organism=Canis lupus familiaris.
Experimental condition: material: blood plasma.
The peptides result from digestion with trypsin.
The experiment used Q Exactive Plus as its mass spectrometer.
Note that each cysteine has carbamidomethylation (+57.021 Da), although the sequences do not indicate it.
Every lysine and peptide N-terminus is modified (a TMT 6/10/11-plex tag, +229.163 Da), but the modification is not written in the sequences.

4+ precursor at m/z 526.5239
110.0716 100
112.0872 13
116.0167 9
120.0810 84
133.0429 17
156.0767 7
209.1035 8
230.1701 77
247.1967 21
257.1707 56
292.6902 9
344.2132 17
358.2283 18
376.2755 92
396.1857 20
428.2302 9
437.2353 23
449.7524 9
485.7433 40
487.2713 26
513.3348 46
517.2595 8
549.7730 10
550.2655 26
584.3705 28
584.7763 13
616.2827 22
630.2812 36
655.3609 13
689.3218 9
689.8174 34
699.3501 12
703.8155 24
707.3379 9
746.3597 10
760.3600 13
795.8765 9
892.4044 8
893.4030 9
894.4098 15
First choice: QEPDRN[Deamidated]ECFLAHK
Conf.: 99%
Mods: deamidation on N6
Monoisotopic mass: 2102.0621 Da
Protein match: Albumin (ALB, P49822)
Location: 118-130
Species: Canis lupus
Observed mass: 2102.066 Da
Residues the ladder does not order: P3-D4
Fragment assignments: Imm-H 110.0716; Imm-R-17 112.0872; Imm-F 120.0810; Imm-C(cam) 133.0429; internal-AH 209.1035; intact tag 230.1701; y2(2+) 257.1707; y3(2+) 292.6902; b1 358.2283; y1 376.2755; b5(2+) 428.2302; b6(2+) 485.7433; b2 487.2713; y2 513.3348; b7(2+) 550.2655; y3 584.3705; b8(2+) 630.2812; b4 699.3501; b9(2+) 703.8155; b10(2+) 760.3600; b11(2+) 795.8765